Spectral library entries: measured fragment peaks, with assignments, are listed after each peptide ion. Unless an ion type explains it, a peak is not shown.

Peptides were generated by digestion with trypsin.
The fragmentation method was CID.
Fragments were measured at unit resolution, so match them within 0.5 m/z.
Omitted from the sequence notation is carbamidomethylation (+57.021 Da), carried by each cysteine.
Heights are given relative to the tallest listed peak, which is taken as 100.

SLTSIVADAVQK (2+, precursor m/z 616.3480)
445.17 9 y(4)+
484.19 24 b(5)-H2O+
485.19 10 b(5)-H2O+ isotope
502.27 20 b(5)+
560.27 12 y(5)+
583.30 15 b(6)-H2O+
601.21 25 b(6)+
607.39 100 prec-H2O++
631.25 20 y(6)+
730.40 62 y(7)+
731.48 17 y(7)+ isotope
1031.53 9 y(10)+
Confidence: 99%

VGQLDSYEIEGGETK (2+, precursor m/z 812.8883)
285.12 9 b(3)+
398.23 12 b(4)+
491.17 41 y(5)+
513.24 19 b(5)+
582.31 8 b(6)-H2O+
620.29 55 y(6)+
621.16 11 y(6)+ isotope
725.97 28 y(13)-H2O++
733.39 51 y(7)+
745.35 8 b(7)-H2O+
746.26 9 b(7)-NH3+
763.40 41 b(7)+ or y(14)++
804.10 62 prec-H2O++
844.35 7 y(8)-H2O+
862.40 51 y(8)+
863.40 13 y(8)+ isotope
892.36 18 b(8)+
893.26 6 b(8)+ isotope
987.52 9 b(9)-H2O+
988.34 6 b(9)-H2O+ isotope
1005.50 24 b(9)+
1008.46 8 y(9)-NH3+
1025.45 50 y(9)+
1026.41 18 y(9)+ isotope
1112.52 82 y(10)+
1113.51 24 y(10)+ isotope
1116.63 6 b(10)-H2O+
1117.51 7 b(10)-NH3+
1134.52 30 b(10)+
1135.54 8 b(10)+ isotope
1209.54 8 y(11)-H2O+
1227.51 100 y(11)+
1228.54 35 y(11)+ isotope
1340.60 52 y(12)+
1341.61 20 y(12)+ isotope
1377.55 15 b(13)+
Confidence: 99%